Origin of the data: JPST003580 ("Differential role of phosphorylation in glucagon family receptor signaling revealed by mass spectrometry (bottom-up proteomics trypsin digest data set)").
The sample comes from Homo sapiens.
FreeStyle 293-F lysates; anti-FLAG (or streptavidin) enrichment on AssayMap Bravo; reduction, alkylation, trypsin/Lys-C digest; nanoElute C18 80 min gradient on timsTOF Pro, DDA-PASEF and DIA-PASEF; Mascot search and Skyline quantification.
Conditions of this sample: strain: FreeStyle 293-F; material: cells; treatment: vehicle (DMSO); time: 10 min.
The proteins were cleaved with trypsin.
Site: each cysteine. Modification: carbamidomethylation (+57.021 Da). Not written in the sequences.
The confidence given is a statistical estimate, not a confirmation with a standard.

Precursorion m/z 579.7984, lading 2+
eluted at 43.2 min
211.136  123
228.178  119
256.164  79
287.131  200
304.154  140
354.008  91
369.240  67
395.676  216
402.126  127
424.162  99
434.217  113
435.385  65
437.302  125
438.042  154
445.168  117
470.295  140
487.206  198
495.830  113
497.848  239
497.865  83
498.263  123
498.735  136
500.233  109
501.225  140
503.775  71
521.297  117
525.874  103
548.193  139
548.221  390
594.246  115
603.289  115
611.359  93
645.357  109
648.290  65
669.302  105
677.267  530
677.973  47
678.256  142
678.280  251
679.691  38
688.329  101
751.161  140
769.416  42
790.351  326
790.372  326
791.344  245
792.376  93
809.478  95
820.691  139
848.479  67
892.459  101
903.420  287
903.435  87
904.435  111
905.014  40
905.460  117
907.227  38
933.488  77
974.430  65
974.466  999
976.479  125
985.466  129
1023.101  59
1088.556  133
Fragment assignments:
304.154	y2
548.221	y4
677.267	y5
790.351	y6
395.676	y6 2+
903.435	y7
974.466	y8
256.164	b3
369.240	b4
611.359	b6
287.131	y2-NH3
Best match: ALALLEDEER
Probability: 0.99
PTMs: none
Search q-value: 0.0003
Protein match: Extended synaptotagmin-2 (ESYT2, A0FGR8)
Species: Homo sapiens
Order taken from the database: A1-L2, D7-E8, E9-R10